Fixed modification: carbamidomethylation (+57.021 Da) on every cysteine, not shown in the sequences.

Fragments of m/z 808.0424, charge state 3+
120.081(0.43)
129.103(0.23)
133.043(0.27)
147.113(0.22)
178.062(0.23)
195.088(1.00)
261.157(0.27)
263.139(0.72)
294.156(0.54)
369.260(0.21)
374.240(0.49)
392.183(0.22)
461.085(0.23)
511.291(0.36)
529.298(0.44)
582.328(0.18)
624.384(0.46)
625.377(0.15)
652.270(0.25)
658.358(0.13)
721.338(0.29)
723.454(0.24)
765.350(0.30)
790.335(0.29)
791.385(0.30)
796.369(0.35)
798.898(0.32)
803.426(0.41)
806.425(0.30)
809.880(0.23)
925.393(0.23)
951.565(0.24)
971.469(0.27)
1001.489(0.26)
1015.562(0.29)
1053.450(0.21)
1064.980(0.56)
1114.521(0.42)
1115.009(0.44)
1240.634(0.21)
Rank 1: GHVGADDLCQECEDIVHILNK (secure, 99%)
Mods: only the fixed ones | Formula: C100H160N30O36S2 | Theoretical neutral mass: 2421.1053 Da | Matched intensity: 47% | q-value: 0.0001 | Species: Homo sapiens | Neutral mass: 2421.105 Da | Specificity: one end was not made by the enzyme
Marked peaks: {"b2": 195.088, "y18^2+": 1064.980, "b3": 294.156, "y3": 374.240, "y5": 624.384, "y19^2+": 1114.521, "b8": 765.350, "immonium C(cam)": 133.043, "y2": 261.157, "b7": 652.270, "y6": 723.454, "y8": 951.565, "y1-H2O": 129.103, "b9": 925.393, "y1": 147.113, "y10": 1240.634, "b10": 1053.450}

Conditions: The sample under study is from Homo sapiens. Sample conditions: material: tracheal aspirate; clinical group: intubated premature infant with lung injury. Enzymatic digestion was performed using trypsin. Instrument = Q Exactive; fragmentation = HCD.